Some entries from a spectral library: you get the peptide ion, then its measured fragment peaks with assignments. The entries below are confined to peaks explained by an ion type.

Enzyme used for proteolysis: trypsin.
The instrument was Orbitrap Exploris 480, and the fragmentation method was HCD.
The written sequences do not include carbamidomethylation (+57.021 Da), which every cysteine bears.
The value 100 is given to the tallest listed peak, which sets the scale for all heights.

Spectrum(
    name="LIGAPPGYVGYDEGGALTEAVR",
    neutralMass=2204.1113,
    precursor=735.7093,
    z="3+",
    peak_list=[(102.055, 37, "immonium E"), (136.075, 69, "immonium Y"), (157.133, 35, "int(AL-CO)"), (175.119, 41, "y(1)"), (185.128, 57, "int(AL)"), (199.180, 76, "a(2)"), (227.175, 44, "b(2)"), (284.196, 51, "b(3)"), (327.238, 24, "a(4)"), (355.234, 41, "b(4)"), (474.267, 38, "y(4)"), (575.314, 100, "y(5)"), (688.401, 73, "y(6)"), (769.424, 48, "b(8)"), (816.459, 45, "y(8)"), (868.493, 27, "b(9)"), (873.480, 99, "y(9)"), (925.948, 44, "y(18)++"), (1002.517, 31, "y(10)"), (1117.540, 31, "y(11)")]
)
Estimated confidence: 99%

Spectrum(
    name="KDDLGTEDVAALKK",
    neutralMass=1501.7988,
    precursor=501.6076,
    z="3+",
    peak_list=[(102.055, 38, "immonium E"), (129.102, 100, "y(1)-H2O"), (147.113, 16, "y(1)"), (275.208, 12, "y(2)"), (428.255, 19, "y(8)-H2O++"), (459.328, 28, "y(4)"), (529.261, 11, "b(5)"), (530.365, 60, "y(5)"), (612.299, 17, "b(6)-H2O"), (629.432, 17, "y(6)"), (630.312, 19, "b(6)"), (744.465, 24, "y(7)"), (874.374, 56, "b(8)")]
)
Estimated confidence: 99%

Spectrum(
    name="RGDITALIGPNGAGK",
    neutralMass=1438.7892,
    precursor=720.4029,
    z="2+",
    peak_list=[(129.102, 37, "y(1)-H2O"), (130.086, 10, "y(1)-NH3"), (147.113, 24, "y(1)"), (204.134, 47, "y(2)"), (212.104, 10, "int(PN)"), (275.172, 15, "y(3)"), (329.156, 26, "b(3)"), (332.193, 23, "y(4)"), (543.289, 26, "b(5)"), (600.310, 82, "y(7)"), (614.327, 15, "b(6)"), (711.388, 19, "prec-H2O++"), (711.892, 40, "prec-NH3++"), (727.411, 47, "b(7)"), (840.493, 100, "b(8)"), (897.516, 46, "b(9)"), (1108.608, 18, "b(11)"), (1165.630, 15, "b(12)"), (1208.672, 11, "y(13)-H2O"), (1236.664, 31, "b(13)"), (1293.705, 15, "b(14)")]
)
Estimated confidence: 99%

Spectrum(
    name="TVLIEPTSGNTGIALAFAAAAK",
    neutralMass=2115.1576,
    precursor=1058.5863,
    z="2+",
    peak_list=[(173.129, 14, "a(2)"), (199.180, 12, "int(LI-CO)"), (201.123, 45, "b(2)"), (218.150, 5, "y(2)"), (227.175, 16, "int(LI)"), (243.133, 6, "int(IE)"), (289.186, 6, "y(3)"), (314.207, 80, "b(3)"), (356.218, 11, "int(LIE)"), (360.224, 6, "y(4)"), (399.295, 8, "a(4)"), (427.291, 24, "b(4)"), (431.262, 7, "y(5)"), (528.341, 5, "a(5)"), (538.323, 9, "b(5)-H2O"), (556.334, 15, "b(5)"), (578.329, 8, "y(6)"), (649.368, 11, "y(7)"), (762.453, 7, "y(8)"), (772.411, 5, "y(17)-NH3++"), (780.922, 28, "y(17)++"), (833.488, 15, "y(9)"), (845.446, 4, "y(18)++"), (1003.595, 12, "y(11)"), (1104.642, 9, "y(12)"), (1218.684, 5, "y(13)"), (1275.709, 12, "y(14)"), (1362.741, 9, "y(15)"), (1463.793, 6, "y(16)"), (1543.827, 7, "y(17)-NH3"), (1560.838, 100, "y(17)"), (1671.882, 6, "y(18)-H2O"), (1689.890, 25, "y(18)"), (1802.980, 5, "y(19)")]
)
Estimated confidence: 99%

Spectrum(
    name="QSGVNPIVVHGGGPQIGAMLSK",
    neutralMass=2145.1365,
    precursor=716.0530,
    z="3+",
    peak_list=[(101.071, 32, "a(1)"), (110.071, 31, "immonium H"), (129.102, 45, "y(1)-H2O"), (147.113, 14, "y(1)"), (188.103, 24, "a(2)"), (198.087, 16, "b(2)-H2O"), (216.098, 44, "b(2)"), (234.145, 32, "y(2)"), (273.119, 15, "b(3)"), (310.212, 19, "int(PIV)"), (347.229, 16, "y(3)"), (355.161, 31, "b(4)-NH3"), (469.205, 17, "b(5)-NH3"), (606.327, 33, "y(6)"), (626.826, 31, "y(13)++"), (676.360, 18, "y(14)++"), (710.051, 32, "prec-H2O+++"), (710.383, 48, "prec-NH3+++"), (719.413, 14, "y(7)"), (725.896, 18, "y(15)++"), (830.964, 100, "y(17)++"), (876.494, 23, "b(9)-H2O"), (887.985, 41, "y(18)++"), (966.029, 24, "y(20)++"), (1058.568, 15, "y(11)"), (1115.587, 64, "y(12)"), (1252.647, 46, "y(13)"), (1351.714, 20, "y(14)")]
)
Estimated confidence: 99%